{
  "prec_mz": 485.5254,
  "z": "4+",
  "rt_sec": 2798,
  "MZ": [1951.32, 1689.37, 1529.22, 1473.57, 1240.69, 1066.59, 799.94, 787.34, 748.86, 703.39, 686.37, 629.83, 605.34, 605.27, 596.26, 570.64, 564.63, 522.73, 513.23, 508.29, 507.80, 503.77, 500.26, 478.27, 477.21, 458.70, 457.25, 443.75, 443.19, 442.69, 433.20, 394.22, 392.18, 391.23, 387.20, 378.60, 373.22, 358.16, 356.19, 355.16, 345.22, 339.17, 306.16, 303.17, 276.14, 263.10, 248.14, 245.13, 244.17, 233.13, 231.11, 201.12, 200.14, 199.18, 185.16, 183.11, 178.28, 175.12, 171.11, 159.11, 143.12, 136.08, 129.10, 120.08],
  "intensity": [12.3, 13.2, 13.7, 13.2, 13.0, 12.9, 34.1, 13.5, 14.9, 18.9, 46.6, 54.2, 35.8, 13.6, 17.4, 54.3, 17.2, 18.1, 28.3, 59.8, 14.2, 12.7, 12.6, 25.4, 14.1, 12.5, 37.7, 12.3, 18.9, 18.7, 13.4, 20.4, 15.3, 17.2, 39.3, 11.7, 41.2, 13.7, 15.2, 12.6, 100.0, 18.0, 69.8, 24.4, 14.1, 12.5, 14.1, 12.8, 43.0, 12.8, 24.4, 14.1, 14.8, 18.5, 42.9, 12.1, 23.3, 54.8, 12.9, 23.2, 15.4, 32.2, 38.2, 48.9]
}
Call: VLQNLLDEKVPIRDMR
Confidence in the match: very strong
Calculated mass: 1938.0721 Da
Error: +0.2 ppm
Share of listed intensity explained: 24%
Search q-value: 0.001
Neutral mass: 1938.072 Da
Residues the ladder does not order: V1-Q3, N4-L5, D7-E8, P11-D14
Ion assignments: 175.12 [y1], 185.16 [a2], 306.16 [y2], 356.19 [int LQN], 358.16 [int LDE], 394.22 [y6²⁺], 443.75 [y7²⁺], 507.80 [y8²⁺], 629.83 [y10²⁺], 686.37 [y11²⁺], 799.94 [y13²⁺]

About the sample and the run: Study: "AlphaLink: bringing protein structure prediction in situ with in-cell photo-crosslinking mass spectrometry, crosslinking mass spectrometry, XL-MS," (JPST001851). Sample origin: Escherichia coli. Experimental condition: run type: fraction series; strain: K12; material: cells; treatment: photo-leucine labelling and in-cell UV crosslinking; dose: 0.75 mM photo-leucine; time: 22 h growth; medium: M9 minimal medium with 0.2% glucose; extract: membrane fraction, crosslinked peptides enriched by SCX and SEC; fraction: SCX20_SEC10. The proteins had been digested by trypsin. Measurements were performed with Orbitrap Fusion Lumos as the instrument.